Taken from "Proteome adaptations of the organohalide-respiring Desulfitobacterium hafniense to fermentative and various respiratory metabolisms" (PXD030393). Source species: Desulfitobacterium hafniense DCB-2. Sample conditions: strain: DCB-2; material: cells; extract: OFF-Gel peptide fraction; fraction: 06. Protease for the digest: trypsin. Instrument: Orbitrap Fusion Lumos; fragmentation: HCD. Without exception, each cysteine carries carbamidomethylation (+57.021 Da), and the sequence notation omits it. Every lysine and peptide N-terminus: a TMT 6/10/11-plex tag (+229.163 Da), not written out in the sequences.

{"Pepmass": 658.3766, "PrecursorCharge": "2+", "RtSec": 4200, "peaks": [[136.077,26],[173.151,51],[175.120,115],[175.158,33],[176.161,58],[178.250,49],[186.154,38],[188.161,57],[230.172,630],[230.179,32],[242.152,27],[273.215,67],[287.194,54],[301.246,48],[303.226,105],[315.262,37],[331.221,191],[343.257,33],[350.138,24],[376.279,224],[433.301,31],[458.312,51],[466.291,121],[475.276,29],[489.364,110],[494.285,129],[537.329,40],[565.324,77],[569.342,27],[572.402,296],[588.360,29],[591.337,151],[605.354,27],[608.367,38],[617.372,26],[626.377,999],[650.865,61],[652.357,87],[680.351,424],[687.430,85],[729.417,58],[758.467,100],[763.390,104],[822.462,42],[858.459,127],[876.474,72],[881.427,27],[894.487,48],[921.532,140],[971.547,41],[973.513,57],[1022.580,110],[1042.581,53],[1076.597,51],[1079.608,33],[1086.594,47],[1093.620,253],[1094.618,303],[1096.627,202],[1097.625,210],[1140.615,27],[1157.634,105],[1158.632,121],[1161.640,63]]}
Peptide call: TYADM[Oxidation]LK [confident]
Modifications: oxidation on M5; Precursor mass error: +9.7 ppm; Source protein: DNA mismatch repair protein MutS domain protein (Dhaf_3595, B8FQS5); Location: 277-283; Observed mass: 1314.739 Da; Residues the ladder does not order: none
Annotated peaks: prec-64^2+ (626.377), cleaved tag (230.172), b4 (680.351), y3-64 (572.402), y1 (376.279), b1 (331.221), y6-64 (921.532), b2 (494.285), a2 (466.291), y2 (489.364), a1 (303.226), b5-64 (763.390), y5-64 (758.467), a4 (652.357), y4-64 (687.430), b3 (565.324), b6-64 (876.474), y5 (822.462), a3 (537.329), immonium Y (136.077), internal-YAD (350.138)
Likely interfering peptide: LNSNAEIAVR, charge 2, m/z 658.39; its peaks: y1 (175.120), y4 (458.312), b5 (729.417), b6 (858.459), b7 (971.547), y9 (973.513), b8 (1042.581)